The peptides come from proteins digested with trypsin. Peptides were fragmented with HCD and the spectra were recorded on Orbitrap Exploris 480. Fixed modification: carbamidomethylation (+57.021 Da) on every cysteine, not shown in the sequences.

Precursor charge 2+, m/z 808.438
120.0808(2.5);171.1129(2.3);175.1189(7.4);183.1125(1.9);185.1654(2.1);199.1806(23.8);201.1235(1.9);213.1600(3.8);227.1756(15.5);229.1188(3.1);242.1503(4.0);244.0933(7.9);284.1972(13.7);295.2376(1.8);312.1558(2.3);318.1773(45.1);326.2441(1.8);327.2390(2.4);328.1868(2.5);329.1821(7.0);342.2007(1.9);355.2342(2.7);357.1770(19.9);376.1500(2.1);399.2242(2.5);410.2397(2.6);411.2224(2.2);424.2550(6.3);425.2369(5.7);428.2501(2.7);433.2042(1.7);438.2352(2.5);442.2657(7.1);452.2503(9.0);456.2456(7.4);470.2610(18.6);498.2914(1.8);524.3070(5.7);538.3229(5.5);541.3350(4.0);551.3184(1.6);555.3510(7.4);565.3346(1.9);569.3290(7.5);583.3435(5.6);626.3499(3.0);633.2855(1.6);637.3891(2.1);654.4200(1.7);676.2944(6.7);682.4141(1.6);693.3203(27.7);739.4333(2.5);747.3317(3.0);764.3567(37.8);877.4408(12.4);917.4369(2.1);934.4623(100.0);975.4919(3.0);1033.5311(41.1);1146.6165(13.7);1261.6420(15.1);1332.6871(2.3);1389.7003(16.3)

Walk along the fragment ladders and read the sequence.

Precursor m/z 808.438 at 2+ works out to 1614.861 Da neutral mass.

Reading the y ions from the C-terminus, with water plus a proton (19.018) as the start:
y1 175.1189: +156.1011 = R
y2 318.1773: +143.0584 = E(+14.02)
y3 433.2042: +115.0269 = D
y5 693.3203: +260.1161 = a mass that would fit L/I + M(+15.99), or P + Y
y6 764.3567: +71.0364 = A
y7 877.4408: +113.0841 = L/I
y8 934.4623: +57.0215 = G
y9 1033.5311: +99.0688 = V
y10 1146.6165: +113.0854 = L/I
y11 1261.6420: +115.0255 = D
y12 1332.6871: +71.0451 = A
y13 1389.7003: +57.0132 = G
MH+ exceeds the last y ion by 226.17, corresponding to perhaps L/I + L/I

b ladder, read from the N-terminal end, beginning with a proton (1.007):
b2 227.1756: +226.1683 = perhaps L/I + L/I
b3 284.1972: +57.0216 = G
b4 355.2342: +71.0370 = A
b5 470.2610: +115.0268 = D
b6 583.3435: +113.0825 = L/I
b7 682.4141: +99.0706 = V
b8 739.4333: +57.0192 = G

These steps get as far as (226.1683 Da)GADLVGLA(260.1161 Da)DE(+14.02)R, leaving the gaps open. Leu and Ile weigh the same, so both are written L.

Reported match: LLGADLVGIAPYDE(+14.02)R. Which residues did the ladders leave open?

- LL: calculated 226.168, observed 226.1683
- PY: calculated 260.116, observed 260.1161
Calculated mass 1614.862 Da; observed 1614.861 Da.

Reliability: 90%
Labelled peaks: y1 at 175.12, y2 at 318.18, y3 at 433.20, y5 at 693.32, y6 at 764.36, y7 at 877.44, y8 at 934.46, y9 at 1033.53, y10 at 1146.62, y11 at 1261.64, y12 at 1332.69, y13 at 1389.70, b2 at 227.18, b3 at 284.20, b4 at 355.23, b5 at 470.26, b6 at 583.34, b7 at 682.41, b8 at 739.43, y5-NH3 at 676.29, y6-NH3 at 747.33, y8-NH3 at 917.44, b5-H2O at 452.25, b6-H2O at 565.33, a2 at 199.18, a4 at 327.24, a5 at 442.27, a6 at 555.35, a7 at 654.42, int LG at 171.11, int LV-CO at 185.17, int DL-CO at 201.12, int LV at 213.16, int DL at 229.12, int LGA at 242.15, int GAD at 244.09, int DLV at 328.19, int LGAD at 357.18, int PYD at 376.15, int ADLV at 399.22